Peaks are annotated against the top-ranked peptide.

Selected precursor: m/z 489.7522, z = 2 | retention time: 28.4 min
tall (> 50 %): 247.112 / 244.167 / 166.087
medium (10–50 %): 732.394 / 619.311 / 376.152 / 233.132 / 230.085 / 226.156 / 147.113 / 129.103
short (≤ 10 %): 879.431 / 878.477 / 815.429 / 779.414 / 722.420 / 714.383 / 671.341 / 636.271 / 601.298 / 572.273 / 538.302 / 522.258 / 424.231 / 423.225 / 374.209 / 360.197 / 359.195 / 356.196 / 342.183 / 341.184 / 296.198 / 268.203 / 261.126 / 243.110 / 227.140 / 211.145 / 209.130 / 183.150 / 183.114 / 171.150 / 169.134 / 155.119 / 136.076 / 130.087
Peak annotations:
y1-H2O 129.103
y1-NH3 130.087
immonium Y 136.076
y1 147.113
b2-CH4SO 183.114
internal-LP-CO 183.150
internal-LP 211.145
y2-H2O 226.156
y2-NH3 227.140
internal-M[Oxidation]L-CO 233.132
y2 244.167
b2 247.112
internal-M[Oxidation]L 261.126
b3-CH4SO 296.198
y3-H2O 341.184
b3-H2O 342.183
y3 359.195
b3 360.197
internal-LPY 374.209
internal-PYD 376.152
y4 522.258
y5-H2O 601.298
y5 619.311
b6-CH4SO 671.341
y6-H2O 714.383
y6 732.394
y7-CH4SO 815.429
y7 879.431
Candidates:
1. VM[Oxidation]LPYDPK [0.99]
Calculated monoisotopic mass: 977.4892 Da
Explained intensity: 76%
Backbone bonds with an ion: 7 of 7
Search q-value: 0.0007
Measured neutral mass: 977.490 Da
Order not fixed by the main ion series: none

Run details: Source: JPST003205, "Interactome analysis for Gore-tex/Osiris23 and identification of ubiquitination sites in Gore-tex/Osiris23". The biological source of the sample is Drosophila melanogaster. Sample details: strain: Schneider 2 (S2) cells; material: cultured cells; medium: Sf-900II serum-free medium. The protease used was trypsin.